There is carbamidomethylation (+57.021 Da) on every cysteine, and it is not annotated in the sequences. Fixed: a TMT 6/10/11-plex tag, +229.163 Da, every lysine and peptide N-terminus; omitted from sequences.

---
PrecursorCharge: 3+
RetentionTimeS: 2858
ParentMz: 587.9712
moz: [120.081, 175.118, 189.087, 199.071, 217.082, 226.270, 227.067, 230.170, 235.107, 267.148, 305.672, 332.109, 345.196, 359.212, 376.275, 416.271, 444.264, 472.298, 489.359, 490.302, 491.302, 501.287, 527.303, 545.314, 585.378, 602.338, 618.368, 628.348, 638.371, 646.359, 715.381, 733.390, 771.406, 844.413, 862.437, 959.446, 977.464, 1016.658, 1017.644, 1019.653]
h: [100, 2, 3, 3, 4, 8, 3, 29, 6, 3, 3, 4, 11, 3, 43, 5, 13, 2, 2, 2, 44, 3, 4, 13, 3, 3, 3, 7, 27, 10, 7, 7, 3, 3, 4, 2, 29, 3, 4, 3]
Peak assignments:
- 120.081: immonium F
- 189.087: internal-TS
- 199.071: internal-SE-H2O
- 217.082: internal-SE
- 230.170: whole tag
- 332.109: internal-SED
- 345.196: b1
- 376.275: y1
- 416.271: a2
- 444.264: b2
- 491.302: y2
- 527.303: b3-H2O
- 545.314: b3
- 618.368: a4
- 628.348: b4-H2O
- 638.371: y3
- 646.359: b4
- 715.381: b5-H2O
- 733.390: b5
- 844.413: b6-H2O
- 862.437: b6
- 959.446: b7-H2O
- 977.464: b7
Top hit: DVTTSEDFFDK
Probability correct: 99%
Modifications: only the fixed ones
Chemical formula: C73[13C]8H122N14[15N]2O27
Calculated monoisotopic mass: 1760.8874 Da
Mass error: +2.5 ppm
Share of listed intensity explained: 87%
Bond coverage: 10 of 10
Protein match: Vacuolar protein sorting-associated protein 33A (VPS33A, Q96AX1)
Species: Homo sapiens
Measured neutral mass: 1760.892 Da
Order not shown by the fragments: none

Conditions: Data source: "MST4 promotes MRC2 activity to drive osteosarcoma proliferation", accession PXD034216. The analysed material came from Homo sapiens. Recorded for this sample: strain: SaOS-2; material: osteosarcoma cells; tmt mix: MST4 overexpression and empty vector control, three replicates each. Digestion enzyme: trypsin. Recorded with HCD fragmentation (instrument: Orbitrap Fusion).